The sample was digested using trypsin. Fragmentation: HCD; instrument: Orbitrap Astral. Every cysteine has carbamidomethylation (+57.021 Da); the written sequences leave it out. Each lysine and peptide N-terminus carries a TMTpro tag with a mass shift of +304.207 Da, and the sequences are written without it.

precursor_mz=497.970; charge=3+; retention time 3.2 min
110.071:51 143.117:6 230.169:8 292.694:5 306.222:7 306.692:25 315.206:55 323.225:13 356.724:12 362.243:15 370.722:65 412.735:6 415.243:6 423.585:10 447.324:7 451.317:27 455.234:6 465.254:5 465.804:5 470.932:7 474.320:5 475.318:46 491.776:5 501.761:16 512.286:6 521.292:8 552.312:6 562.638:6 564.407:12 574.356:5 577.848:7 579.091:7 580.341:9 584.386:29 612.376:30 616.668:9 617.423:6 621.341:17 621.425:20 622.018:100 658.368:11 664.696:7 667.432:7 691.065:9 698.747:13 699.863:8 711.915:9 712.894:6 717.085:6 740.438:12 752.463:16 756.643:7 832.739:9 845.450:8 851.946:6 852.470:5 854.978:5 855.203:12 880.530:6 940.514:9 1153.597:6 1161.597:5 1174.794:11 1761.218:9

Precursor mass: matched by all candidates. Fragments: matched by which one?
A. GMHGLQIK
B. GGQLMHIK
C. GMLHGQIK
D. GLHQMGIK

The peptide is GLHQMGIK (D).

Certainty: confident, 99%
Interpreted peaks: 110.07: imm. H, 306.69: b_3²⁺, 362.24: b_1, 370.72: b_4²⁺, 447.32: a_2, 451.32: y_1, 475.32: b_2, 512.29: b_7-H2O²⁺, 521.29: b_7²⁺, 564.41: y_2, 584.39: a_3, 612.38: b_3, 621.43: y_3, 740.44: b_4, 752.46: y_4, 880.53: y_5